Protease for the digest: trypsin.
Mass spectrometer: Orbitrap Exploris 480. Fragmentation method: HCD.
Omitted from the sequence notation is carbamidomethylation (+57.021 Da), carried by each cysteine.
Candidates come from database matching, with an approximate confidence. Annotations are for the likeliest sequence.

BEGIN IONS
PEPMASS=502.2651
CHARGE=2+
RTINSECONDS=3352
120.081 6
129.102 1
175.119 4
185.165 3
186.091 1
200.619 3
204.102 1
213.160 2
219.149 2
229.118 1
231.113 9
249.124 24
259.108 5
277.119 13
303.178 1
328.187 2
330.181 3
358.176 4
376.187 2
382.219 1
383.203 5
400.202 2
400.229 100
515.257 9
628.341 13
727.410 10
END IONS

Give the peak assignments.
175.119 y1, 303.178 y3, 400.229 y4, 200.619 y4²⁺, 515.257 y5, 628.341 y6, 727.410 y7, 277.119 b2, 376.187 b3, 382.219 y4-H2O, 383.203 y4-NH3, 259.108 b2-H2O, 358.176 b3-H2O, 249.124 a2, 185.165 VL-CO internal, 213.160 VL internal, 229.118 LD internal, 328.187 VLD internal, 120.081 immonium F

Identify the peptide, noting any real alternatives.
EFVLDPGAR
Confidence: 99%